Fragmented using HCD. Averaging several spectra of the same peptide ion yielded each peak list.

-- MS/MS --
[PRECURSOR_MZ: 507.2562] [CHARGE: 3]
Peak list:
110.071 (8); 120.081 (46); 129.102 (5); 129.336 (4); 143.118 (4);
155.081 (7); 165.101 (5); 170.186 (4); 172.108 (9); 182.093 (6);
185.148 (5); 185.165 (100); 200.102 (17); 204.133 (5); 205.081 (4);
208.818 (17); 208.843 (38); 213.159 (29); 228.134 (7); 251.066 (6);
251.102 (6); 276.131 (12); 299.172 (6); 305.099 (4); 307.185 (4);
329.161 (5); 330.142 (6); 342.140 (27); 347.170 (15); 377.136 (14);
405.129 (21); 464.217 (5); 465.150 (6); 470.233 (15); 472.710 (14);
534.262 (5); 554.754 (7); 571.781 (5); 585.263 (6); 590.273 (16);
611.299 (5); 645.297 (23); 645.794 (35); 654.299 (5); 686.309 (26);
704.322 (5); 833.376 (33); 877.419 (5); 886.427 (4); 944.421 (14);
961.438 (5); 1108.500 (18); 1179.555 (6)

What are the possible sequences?
1) LVQAFQFTDKHGE (confidence 0.99)

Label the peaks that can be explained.
* 110.071 = imm. H
* 120.081 = imm. F
* 172.108 = int. QA-CO
* 185.165 = a2
* 200.102 = int. QA
* 205.081 = y2
* 213.159 = b2
* 228.134 = int. VQ
* 276.131 = int. FQ
* 299.172 = int. VQA
* 342.140 = y3
* 347.170 = int. QAF
* 470.233 = y4
* 472.710 = y8-NH3(2+)
* 554.754 = y9(2+)
* 585.263 = y5
* 590.273 = y10(2+)
* 645.297 = y11-H2O(2+)
* 645.794 = y11-NH3(2+)
* 654.299 = y11(2+)
* 686.309 = y6
* 833.376 = y7
* 961.438 = y8
* 1108.500 = y9

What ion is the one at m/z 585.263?
m/z 585.263 is identified as y5, representing the last 5 residues (DKHGE), charge 1+.

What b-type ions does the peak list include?
b2.

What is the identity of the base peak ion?
The signal at m/z 185.165 is annotated a2: the first 2 residues (LV), charge 1+, minus CO.